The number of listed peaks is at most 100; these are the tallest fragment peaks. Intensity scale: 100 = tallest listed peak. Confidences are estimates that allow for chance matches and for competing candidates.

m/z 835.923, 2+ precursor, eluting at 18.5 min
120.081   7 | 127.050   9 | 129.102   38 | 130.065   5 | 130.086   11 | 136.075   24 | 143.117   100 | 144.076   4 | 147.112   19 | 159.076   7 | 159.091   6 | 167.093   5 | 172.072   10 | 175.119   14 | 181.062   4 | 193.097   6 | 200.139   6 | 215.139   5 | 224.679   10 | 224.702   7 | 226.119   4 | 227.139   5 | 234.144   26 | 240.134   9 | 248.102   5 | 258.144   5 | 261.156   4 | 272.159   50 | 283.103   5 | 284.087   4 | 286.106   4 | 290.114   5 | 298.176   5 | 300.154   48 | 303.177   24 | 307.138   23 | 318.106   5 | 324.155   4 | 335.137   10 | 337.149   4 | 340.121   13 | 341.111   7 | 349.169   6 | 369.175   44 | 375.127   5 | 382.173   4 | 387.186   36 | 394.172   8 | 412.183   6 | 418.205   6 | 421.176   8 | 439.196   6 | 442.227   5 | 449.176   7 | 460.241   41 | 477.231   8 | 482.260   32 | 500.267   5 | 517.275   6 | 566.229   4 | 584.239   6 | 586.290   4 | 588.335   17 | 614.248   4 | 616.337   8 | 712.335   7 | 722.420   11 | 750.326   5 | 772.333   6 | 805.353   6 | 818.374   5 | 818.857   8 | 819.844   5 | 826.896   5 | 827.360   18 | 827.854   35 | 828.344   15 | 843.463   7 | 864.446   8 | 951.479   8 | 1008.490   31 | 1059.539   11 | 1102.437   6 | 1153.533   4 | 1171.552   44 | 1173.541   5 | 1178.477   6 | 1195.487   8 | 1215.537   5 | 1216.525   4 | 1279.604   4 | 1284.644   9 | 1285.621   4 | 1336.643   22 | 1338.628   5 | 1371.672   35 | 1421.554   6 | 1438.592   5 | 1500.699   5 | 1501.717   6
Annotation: immonium F (120.081), y1-H2O (129.102), y1-NH3 (130.086), immonium Y (136.075), a1 (143.117), y1 (147.112), y2-H2O (258.144), a2 (272.159), b2 (300.154), b3-H2O (369.175), b3 (387.186), y4-H2O (442.227), y4 (460.241), b4-H2O (482.260), b4 (500.267), y10^2 (586.290), y5 (588.335), parent-H2O^2 (826.896), y7 (864.446), y8 (951.479), y9 (1008.490), y10-H2O (1153.533), y10 (1171.552), y11 (1284.644), y12 (1371.672), y13 (1500.699)
Possible sequences:
* (+57.02)-LESIYGSFEKPSEK, probability 0.80
* LE(+57.02)SIYGSFEKPSEK, probability 0.05
The fragments leave the site open.
Observed mass: 1669.831 Da

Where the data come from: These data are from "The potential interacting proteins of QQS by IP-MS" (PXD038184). Taxonomy: Arabidopsis thaliana. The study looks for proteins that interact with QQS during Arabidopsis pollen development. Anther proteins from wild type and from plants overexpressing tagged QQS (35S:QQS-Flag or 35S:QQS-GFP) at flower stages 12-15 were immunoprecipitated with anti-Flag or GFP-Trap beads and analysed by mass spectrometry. Digestion was done with trypsin. Instrument and fragmentation method: LTQ, HCD.